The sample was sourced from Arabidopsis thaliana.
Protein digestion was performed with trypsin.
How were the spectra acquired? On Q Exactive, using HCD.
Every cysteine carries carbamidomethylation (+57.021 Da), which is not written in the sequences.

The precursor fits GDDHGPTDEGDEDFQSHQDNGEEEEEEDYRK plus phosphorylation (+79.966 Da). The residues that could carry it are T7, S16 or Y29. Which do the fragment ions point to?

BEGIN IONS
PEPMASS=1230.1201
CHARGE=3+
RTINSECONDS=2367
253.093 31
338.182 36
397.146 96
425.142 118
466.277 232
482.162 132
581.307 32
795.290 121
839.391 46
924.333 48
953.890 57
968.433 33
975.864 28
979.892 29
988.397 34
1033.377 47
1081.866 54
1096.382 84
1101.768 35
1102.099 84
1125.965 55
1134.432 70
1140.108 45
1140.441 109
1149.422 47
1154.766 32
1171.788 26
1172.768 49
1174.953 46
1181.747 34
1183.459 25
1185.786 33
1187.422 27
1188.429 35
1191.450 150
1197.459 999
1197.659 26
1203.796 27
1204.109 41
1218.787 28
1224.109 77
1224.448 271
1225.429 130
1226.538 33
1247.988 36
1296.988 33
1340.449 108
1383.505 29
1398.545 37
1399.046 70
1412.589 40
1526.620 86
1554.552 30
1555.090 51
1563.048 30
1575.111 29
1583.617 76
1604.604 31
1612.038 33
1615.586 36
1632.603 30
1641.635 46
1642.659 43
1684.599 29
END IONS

The modification must be on S16, not on T7, to fit b8 at 795.290, b12 at 1225.429 and b13 at 1340.449. S16 accounts for y3 at 466.277, y15^2 at 953.890 and y12 at 1526.620, which Y29 cannot do. Site assignment: S16 (GDDHGPTDEGDEDFQS(ph)HQDNGEEEEEEDYRK).

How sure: high, 99%
Explained peaks: 466.28: y3; 581.31: y4; 839.39: y6; 968.43: y7; 1412.59: y11; 1526.62: y12; 1641.64: y13; 953.89: y15^2; 1174.95: y18^2; 1296.99: y20^2; 1632.60: y27^2; 1134.43: y28^3; 1172.77: y29^3; 425.14: b4; 482.16: b5; 795.29: b8; 924.33: b9; 1096.38: b11; 1225.43: b12; 1340.45: b13; 1615.59: b15; 1081.87: b19^2; 1612.04: b28^2; 988.40: y16-H3PO4^2; 1125.97: y18-H3PO4^2; 1183.46: y19-H3PO4^2; 1247.99: y20-H3PO4^2; 1398.55: y23-H3PO4^2; 1555.09: y26-H3PO4^2; 1583.62: y27-H3PO4^2; 1684.60: b16-H3PO4; 1563.05: b28-H3PO4^2; 397.15: a4; 1197.46: precursor-H3PO4^3; 1224.11: precursor-H2O^3; 1224.45: precursor-NH3^3; 253.09: DH internal; 1399.05: y23-H3PO4^2 M+1